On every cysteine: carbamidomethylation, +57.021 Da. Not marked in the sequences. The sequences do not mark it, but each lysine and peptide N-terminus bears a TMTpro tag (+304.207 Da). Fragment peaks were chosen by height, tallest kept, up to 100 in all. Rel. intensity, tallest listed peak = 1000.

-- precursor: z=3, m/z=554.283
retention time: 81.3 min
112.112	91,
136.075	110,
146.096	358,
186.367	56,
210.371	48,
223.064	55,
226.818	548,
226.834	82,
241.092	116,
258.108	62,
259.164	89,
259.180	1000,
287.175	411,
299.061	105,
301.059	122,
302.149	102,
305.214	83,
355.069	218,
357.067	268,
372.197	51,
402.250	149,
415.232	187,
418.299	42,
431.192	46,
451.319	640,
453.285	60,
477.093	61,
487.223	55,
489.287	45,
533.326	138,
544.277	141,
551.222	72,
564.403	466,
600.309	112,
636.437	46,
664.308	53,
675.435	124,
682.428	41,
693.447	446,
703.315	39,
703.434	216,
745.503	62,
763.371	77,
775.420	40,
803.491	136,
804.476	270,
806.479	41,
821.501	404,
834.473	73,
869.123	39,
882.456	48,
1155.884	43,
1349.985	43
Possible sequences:
- LDLGMYLDM(+15.99)NR | probable, 90%
Matched intensity: 15%
From protein: Uncharacterized protein (Bd3701, Q6MH57)
Location: 219-229
Taxon: Bdellovibrio bacteriovorus
Precursor neutral mass: 1659.827 Da
Order not shown by the fragments: L3-G4, D8-R11
Assignments: 703.434 b4; 533.326 b2; 675.435 a4; 600.309 y5-64; 136.075 imm Y; 305.214 tag ion; 763.371 y6-64; 834.473 b5; 551.222 y4; 487.223 y4-64; 664.308 y5; 372.197 y3-64; 418.299 b1; 806.479 a5

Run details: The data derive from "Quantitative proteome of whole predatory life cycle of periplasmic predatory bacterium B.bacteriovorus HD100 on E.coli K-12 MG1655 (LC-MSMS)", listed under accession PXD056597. Taxonomy: Bdellovibrio bacteriovorus HD100. Conditions of this sample: strain: HD100 and K-12 MG1655; material: cell pellet; genotype: wild type; medium: Ca/HEPES buffer. The protease here was trypsin. MS used: Orbitrap Fusion Lumos.